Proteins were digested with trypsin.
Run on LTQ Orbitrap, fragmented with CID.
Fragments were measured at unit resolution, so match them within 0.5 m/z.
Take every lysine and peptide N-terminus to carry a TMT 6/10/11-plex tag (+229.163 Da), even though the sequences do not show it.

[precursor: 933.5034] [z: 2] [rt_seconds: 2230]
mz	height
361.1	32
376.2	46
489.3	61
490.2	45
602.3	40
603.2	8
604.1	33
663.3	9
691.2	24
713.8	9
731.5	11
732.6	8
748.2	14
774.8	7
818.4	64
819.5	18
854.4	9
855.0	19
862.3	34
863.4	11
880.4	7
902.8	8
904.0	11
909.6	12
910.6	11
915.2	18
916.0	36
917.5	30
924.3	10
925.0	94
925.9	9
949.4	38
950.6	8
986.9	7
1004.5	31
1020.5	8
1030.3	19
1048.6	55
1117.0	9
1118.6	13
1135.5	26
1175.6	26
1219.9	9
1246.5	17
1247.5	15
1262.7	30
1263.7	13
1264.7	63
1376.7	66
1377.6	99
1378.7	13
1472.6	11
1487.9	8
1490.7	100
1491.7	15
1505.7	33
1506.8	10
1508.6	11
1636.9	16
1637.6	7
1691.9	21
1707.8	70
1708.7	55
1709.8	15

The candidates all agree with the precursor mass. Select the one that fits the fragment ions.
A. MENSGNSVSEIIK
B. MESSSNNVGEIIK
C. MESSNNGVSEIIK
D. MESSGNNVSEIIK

A; MENSGNSVSEIIK.

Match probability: 0.99
Peak labels: 361.1 is b_1, 376.2 is y_1, 489.3 is y_2, 602.3 is y_3, 603.2 is y_3 isotope, 604.1 is b_3, 663.3 is a_4, 691.2 is b_4, 731.5 is y_4, 748.2 is b_5, 818.4 is y_5, 819.5 is y_5 isotope, 862.3 is b_6, 863.4 is b_6 isotope, 917.5 is y_6, 924.3 is parent-H2O 2+, 949.4 is b_7, 950.6 is b_7 isotope, 1004.5 is y_7, 1030.3 is b_8-H2O, 1118.6 is y_8, 1135.5 is b_9, 1175.6 is y_9, 1246.5 is b_10-H2O, 1262.7 is y_10, 1263.7 is y_10 isotope, 1376.7 is y_11, 1377.6 is b_11, 1378.7 is b_11 isotope, 1472.6 is b_12-H2O, 1487.9 is y_12-H2O, 1490.7 is b_12, 1491.7 is b_12 isotope, 1505.7 is y_12, 1506.8 is y_12 isotope